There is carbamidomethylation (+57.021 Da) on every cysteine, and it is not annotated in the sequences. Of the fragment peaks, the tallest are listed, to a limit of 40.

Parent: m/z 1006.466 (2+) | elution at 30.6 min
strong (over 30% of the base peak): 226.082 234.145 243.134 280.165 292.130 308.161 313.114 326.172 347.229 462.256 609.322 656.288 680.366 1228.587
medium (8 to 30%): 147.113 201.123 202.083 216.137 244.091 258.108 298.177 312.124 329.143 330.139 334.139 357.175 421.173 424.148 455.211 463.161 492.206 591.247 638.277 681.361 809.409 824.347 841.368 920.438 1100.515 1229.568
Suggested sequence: [Gln->pyro-Glu]-QTIENSQGAYQEAFDISK
Confidence in the match: 99%
PTMs: cyclisation to pyroglutamate on the N-terminus | Share of listed intensity explained: 84% | Backbone bonds with an ion: 13 of 17 | Source protein: 14-3-3 protein theta (Ywhaq, P68254) | Protein positions: 140-157 | Order taken from the database: Q1-I3, N5-S6, Y10-Q11
Annotated peaks: 147.113 is y1 | 201.123 is int IS | 202.083 is int NS | 216.137 is y2-H2O | 226.082 is int EN-H2O | 234.145 is y2 | 243.134 is int IE | 244.091 is int EN | 258.108 is int QE | 292.130 is int YQ | 298.177 is a3 | 308.161 is b3-H2O | 326.172 is b3 | 329.143 is int QEA | 330.139 is int NSQ | 334.139 is int AFD | 347.229 is y3 | 357.175 is int IEN | 421.173 is int YQE | 455.211 is b4 | 462.256 is y4 | 492.206 is int AYQE | 609.322 is y5 | 638.277 is b6-H2O | 656.288 is b6 | 680.366 is y6 | 809.409 is y7 | 824.347 is b8-NH3 | 841.368 is b8 | 920.438 is y8-NH3 | 1100.515 is y9 | 1228.587 is y11

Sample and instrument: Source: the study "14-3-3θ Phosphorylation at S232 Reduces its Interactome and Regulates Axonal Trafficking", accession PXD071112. The sample material stems from Mus musculus. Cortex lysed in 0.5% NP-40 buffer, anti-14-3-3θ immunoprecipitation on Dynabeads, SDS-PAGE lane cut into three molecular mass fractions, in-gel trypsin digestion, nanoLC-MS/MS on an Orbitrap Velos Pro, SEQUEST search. Sample conditions: material: cerebral cortex; genotype: Cre control; sex: female; time: 3 months of age; extract: anti-14-3-3θ immunoprecipitation. Cleavage enzyme: trypsin. Fragmentation: HCD; instrument: LTQ Orbitrap Velos.